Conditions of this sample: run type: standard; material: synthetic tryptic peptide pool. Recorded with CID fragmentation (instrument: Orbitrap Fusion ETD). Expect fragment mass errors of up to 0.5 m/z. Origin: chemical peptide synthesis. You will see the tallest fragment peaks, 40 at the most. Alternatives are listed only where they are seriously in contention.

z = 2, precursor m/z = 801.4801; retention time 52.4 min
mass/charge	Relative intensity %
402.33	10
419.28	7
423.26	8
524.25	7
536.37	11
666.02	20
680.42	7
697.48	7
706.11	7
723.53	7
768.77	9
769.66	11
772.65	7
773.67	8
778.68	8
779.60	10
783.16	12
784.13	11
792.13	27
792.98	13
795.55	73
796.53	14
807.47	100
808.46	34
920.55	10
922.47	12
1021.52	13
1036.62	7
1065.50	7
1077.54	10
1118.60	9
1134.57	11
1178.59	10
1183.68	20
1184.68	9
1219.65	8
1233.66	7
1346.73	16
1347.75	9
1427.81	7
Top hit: VRLVIVDGIAFPFR
Confidence in the match: 0.99
PTMs: none | Formula: C77H124N20O17 | Cleavages seen: 9 of 13 | Neutral mass: 1600.946 Da | Residues whose order the peaks leave open: V1-R2, G8-A10, P12-F13
Fragment ions:
  419.28 y3
  680.42 b6
  795.55 b7
  796.53 b7 M+1
  807.47 y7
  808.46 y7 M+1
  922.47 y8
  1021.52 y9
  1036.62 b10
  1134.57 y10
  1183.68 b11
  1184.68 b11 M+1
  1233.66 y11
  1346.73 y12
  1347.75 y12 M+1
  1427.81 b13